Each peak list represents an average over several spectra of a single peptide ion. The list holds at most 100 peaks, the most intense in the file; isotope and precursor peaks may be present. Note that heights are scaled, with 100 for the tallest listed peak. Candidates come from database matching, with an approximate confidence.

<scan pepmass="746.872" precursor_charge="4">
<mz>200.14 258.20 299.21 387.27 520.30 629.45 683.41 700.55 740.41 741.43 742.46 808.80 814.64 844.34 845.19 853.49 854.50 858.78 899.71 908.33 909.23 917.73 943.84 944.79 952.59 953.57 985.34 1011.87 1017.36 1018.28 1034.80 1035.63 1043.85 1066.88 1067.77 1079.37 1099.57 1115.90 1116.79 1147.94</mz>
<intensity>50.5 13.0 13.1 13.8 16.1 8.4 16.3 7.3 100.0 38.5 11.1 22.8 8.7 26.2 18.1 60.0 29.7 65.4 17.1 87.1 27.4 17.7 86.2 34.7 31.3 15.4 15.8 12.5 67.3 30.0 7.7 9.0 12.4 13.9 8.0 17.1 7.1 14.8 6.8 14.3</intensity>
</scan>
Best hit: AQVYTQHAYMRPLGVVAM(ox)VLGYDEEK [99%]
Modifications: oxidation on M18 | Elemental formula: C133H206N34O40S2 | Share of listed intensity explained: 73% | Residues the ladder does not order: A1-Q2, Y4-Q6, Y9-V15, D23-K26
Matched peaks: 200.14 = b2, 258.20 = y2-H2O, 299.21 = b3, 387.27 = y3-H2O, 520.30 = y4, 629.45 = b17+++, 683.41 = y5, 740.41 = y6, 741.43 = y6 M+1, 853.49 = y7, 854.50 = y7 M+1, 858.78 = b15++, 908.33 = b16++, 943.84 = b17++, 952.59 = y8, 953.57 = y8 M+1, 1017.36 = b18++, 1034.80 = y18-H2O++, 1043.85 = y18++, 1066.88 = b19++, 1079.37 = y19++, 1099.57 = y9, 1147.94 = y20++

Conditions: Organism of origin: Zea mays. Fragmented using HCD. Fragment tolerance: 0.5 m/z.